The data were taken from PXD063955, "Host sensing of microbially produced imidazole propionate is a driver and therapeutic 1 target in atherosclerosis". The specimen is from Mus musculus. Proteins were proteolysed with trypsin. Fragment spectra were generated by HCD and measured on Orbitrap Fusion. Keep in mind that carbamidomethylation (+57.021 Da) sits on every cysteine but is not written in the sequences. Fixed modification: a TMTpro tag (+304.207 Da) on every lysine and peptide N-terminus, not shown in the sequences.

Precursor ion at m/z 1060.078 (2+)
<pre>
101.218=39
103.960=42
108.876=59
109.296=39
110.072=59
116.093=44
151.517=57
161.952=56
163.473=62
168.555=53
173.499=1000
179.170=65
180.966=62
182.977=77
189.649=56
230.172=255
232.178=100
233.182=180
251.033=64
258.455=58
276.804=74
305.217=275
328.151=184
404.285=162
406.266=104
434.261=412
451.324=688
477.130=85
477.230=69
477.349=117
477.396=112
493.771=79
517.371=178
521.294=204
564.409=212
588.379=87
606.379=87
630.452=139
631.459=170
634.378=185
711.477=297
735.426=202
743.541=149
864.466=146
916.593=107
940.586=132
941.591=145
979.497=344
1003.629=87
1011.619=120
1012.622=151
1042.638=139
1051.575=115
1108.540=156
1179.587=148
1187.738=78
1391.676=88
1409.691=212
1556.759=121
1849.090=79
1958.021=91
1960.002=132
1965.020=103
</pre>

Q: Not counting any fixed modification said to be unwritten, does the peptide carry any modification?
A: No.

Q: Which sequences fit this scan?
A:
- ESLTEDEATQFLK | 99%

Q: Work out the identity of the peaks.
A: y1 = 451.32, b1 = 434.26, b6 = 979.50, y3 = 711.48, tag ion = 305.22, y2 = 564.41, b2 = 521.29, b4 = 735.43, b3 = 634.38, b7 = 1108.54, y6 13C = 1012.62, b8 = 1179.59, b5 = 864.47, y5 13C = 941.59, y5 = 940.59, y6 = 1011.62, precursor-NH3++ = 1051.58, a1 = 406.27, a3 = 606.38

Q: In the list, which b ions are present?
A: b1, b2, b3, b4, b5, b6, b7 and b8.

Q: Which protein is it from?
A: Death-associated protein kinase 3 (Dapk3, O54784), residues 109 to 121.

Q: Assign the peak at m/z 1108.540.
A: m/z 1108.540 represents b7, namely the first 7 residues (ESLTEDE), charge 1+.